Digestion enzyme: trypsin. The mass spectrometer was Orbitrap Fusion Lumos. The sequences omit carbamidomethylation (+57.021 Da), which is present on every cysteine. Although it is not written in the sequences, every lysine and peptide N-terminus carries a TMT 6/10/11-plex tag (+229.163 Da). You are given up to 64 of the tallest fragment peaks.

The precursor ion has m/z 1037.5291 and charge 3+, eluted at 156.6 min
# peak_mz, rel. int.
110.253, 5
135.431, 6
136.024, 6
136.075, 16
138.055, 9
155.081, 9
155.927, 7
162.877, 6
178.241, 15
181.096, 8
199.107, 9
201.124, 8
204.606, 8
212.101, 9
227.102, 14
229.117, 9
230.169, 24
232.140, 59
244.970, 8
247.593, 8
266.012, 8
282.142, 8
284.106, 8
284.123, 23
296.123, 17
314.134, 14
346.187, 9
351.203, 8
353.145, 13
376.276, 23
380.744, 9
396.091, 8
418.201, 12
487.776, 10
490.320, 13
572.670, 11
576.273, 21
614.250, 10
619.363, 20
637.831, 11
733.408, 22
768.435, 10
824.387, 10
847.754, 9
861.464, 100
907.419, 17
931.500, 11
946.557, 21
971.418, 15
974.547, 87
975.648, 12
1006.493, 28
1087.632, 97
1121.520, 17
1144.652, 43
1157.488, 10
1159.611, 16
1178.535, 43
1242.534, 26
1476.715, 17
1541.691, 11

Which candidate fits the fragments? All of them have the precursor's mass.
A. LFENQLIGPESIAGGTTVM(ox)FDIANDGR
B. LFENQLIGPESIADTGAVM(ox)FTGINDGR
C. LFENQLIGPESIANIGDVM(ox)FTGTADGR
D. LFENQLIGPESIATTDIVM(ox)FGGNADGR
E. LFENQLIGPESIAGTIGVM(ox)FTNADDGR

Option C, LFENQLIGPESIANIGDVM(ox)FTGTADGR. In terms of matched b and y ions, the counts are 9 for A, 8 for B, 13 for C, 9 for D and 8 for E.

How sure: very strong
What each peak is:
232.140  y2
418.201  y4
576.273  y6
824.387  y8
971.418  y9
1242.534  y12
490.320  b2
619.363  b3
733.408  b4
861.464  b5
974.547  b6
1087.632  b7
1144.652  b8
907.419  y9-CH4SO
1006.493  y10-CH4SO
1121.520  y11-CH4SO
1178.535  y12-CH4SO
946.557  a6
155.081  int GP
199.107  int PE-CO
201.124  int SI
227.102  int PE
284.123  int GPE
296.123  int PES-H2O
314.134  int PES
230.169  intact tag